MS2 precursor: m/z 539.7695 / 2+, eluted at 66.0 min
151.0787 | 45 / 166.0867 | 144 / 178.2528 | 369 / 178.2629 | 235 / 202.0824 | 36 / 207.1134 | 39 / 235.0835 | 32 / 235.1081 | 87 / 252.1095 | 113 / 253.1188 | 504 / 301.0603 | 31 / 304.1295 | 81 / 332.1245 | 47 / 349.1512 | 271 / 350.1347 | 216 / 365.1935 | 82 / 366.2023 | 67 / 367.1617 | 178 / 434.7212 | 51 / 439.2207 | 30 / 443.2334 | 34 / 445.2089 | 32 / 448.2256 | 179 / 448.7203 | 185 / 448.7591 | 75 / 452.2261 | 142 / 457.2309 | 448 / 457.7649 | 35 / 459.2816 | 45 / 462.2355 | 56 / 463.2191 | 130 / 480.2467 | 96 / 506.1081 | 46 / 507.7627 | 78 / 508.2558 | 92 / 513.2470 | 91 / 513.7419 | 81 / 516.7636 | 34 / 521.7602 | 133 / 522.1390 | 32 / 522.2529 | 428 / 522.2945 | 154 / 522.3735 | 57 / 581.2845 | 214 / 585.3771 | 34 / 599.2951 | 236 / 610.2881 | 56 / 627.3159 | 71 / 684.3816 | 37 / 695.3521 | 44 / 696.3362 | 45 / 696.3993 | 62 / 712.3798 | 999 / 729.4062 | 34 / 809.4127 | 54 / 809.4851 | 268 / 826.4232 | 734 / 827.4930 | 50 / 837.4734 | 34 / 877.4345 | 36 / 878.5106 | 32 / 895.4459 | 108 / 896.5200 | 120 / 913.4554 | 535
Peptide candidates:
* NHLSFLNSF, near certain
PTMs: none | Formula: C50H71N13O14 | Precursor mass error: +0.1 ppm | Share of listed intensity explained: 65% | Backbone bonds with an ion: 7 of 8 | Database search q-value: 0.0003 | Precursor neutral mass: 1077.524 Da | Residues the ladder does not order: N1-H2
Ions assigned:
b6	712.3798
b7	826.4232
b8	913.4554
y2	253.1188
b8 2+	457.2309
y3-H2O	349.1512
b5	599.2951
y3-NH3	350.1347
b5-H2O	581.2845
b8-NH3 2+	448.7203
b8-H2O 2+	448.2256
y3	367.1617
y1	166.0867
b4	452.2261
y4-NH3	463.2191
b2	252.1095
b8-H2O	895.4459
y4	480.2467
y2-H2O	235.1081
b3	365.1935
y5	627.3159
y4-H2O	462.2355
y5-NH3	610.2881
y6-H2O	696.3362
b6-NH3	695.3521
a6	684.3816
NS internal	202.0824
b2-NH3	235.0835

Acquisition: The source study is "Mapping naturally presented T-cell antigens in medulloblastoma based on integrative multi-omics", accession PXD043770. Sample organism: Homo sapiens. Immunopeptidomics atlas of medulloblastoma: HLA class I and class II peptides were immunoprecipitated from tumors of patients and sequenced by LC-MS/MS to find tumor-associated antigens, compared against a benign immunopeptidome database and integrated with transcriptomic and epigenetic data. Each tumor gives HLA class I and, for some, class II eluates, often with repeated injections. Conditions of this sample: material: brain tumor tissue; clinical group: medulloblastoma; extract: HLA class I immunoprecipitation (W6/32). Proteolytic digestion was not part of the sample preparation. Data were collected with CID fragmentation on Orbitrap Fusion Lumos.